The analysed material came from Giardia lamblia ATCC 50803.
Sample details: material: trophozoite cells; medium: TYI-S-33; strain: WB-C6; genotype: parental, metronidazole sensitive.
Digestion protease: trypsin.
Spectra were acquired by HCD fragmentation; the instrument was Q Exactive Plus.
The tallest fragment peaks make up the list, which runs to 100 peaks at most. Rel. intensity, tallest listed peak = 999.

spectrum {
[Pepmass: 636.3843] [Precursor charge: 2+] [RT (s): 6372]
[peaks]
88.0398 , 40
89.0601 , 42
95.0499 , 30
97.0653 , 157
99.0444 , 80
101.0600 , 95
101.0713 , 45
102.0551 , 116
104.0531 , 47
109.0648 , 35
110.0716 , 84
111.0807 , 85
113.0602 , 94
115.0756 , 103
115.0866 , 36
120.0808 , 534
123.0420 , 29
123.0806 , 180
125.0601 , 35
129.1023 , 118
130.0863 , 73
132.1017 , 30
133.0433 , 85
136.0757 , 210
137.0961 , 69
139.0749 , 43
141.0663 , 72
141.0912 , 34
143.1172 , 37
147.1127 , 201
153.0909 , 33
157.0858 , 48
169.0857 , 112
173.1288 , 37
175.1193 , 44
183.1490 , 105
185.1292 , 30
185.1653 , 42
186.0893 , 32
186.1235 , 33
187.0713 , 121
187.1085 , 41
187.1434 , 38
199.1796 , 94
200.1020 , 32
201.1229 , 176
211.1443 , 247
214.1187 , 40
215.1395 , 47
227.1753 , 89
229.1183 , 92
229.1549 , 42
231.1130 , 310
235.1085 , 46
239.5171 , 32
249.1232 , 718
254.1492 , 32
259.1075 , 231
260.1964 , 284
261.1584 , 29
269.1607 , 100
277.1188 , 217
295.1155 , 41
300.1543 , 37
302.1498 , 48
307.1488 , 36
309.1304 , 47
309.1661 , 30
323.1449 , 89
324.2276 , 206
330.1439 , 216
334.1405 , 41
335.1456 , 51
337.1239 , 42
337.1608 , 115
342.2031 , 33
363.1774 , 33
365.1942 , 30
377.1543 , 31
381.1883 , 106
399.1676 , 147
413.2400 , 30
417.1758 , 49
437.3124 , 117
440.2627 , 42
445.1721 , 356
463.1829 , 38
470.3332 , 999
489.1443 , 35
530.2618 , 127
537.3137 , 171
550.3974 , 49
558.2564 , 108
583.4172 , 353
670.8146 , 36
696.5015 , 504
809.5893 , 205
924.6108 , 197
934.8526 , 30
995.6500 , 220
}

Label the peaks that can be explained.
{"470.3332": "y4", "249.1232": "a2", "120.0808": "imm. F", "696.5015": "y6", "445.1721": "b4-18", "583.4172": "y5", "260.1964": "y2", "211.1443": "internal-LP", "259.1075": "b2-18", "995.6500": "y9", "277.1188": "b2", "330.1439": "b3-18", "324.2276": "internal-LLP", "809.5893": "y7", "147.1127": "y1", "924.6108": "y8", "201.1229": "internal-DI-28", "187.0713": "internal-AD", "129.1023": "y1-18", "437.3124": "internal-ILLP", "102.0551": "a1", "558.2564": "b5-18", "183.1490": "internal-LP-28", "199.1796": "internal-IL-28", "229.1183": "internal-DI", "227.1753": "internal-IL", "130.0863": "y1-17", "334.1405": "internal-FAD", "88.0398": "imm. D", "463.1829": "b4", "300.1543": "internal-ADI", "342.2031": "internal-DIL", "413.2400": "internal-ADIL"}

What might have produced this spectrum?
  EFADILLPIIK	99%

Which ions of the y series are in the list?
y1, y2, y4, y5, y6, y7, y8 and y9.

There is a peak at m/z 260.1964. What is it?
m/z 260.1964 is y2: the last 2 residues (IK), charge 1+.

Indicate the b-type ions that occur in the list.
b2 and b4.